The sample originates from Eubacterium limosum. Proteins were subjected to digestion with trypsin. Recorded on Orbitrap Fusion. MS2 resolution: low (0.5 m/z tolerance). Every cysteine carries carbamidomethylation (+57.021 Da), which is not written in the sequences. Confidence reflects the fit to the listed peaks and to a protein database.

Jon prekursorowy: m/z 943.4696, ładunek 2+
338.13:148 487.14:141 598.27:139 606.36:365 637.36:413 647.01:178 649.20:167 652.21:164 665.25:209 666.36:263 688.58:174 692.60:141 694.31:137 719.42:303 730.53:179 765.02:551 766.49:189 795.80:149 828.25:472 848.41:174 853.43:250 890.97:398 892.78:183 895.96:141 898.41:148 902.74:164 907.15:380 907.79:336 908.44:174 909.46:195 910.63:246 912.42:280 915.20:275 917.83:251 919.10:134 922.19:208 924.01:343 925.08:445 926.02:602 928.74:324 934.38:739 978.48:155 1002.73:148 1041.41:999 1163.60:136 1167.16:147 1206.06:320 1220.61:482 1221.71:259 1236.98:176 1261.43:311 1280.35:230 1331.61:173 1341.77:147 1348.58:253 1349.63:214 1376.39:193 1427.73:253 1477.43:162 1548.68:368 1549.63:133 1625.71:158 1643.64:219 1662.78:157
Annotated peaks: 606.36: y5; 719.42: y6 +I; 848.41: y7 +E; 1163.60: y10 +SVE; 1220.61: y11 +G; 1348.58: y12 +Q; 1548.68: y14 +AE; 338.13: b3 +SHI; 666.36: b6 +AEQ; 909.46: b9 +GSV; 1427.73: b13; 765.02: b14²⁺ +T; 730.53: y13-H2O²⁺; 1625.71: b15-NH3; 934.38: p-H2O²⁺; 1221.71: y11+i; 1349.63: y12+i; 1549.63: y14+i
Peptide: SHIAEQGSVEEIFTNPK (very high)
Modifications: none
Monoisotopic mass: 1884.9218 Da
Error: +1.5 ppm
Backbone bonds with an ion: 10 of 16
Neutral mass: 1884.925 Da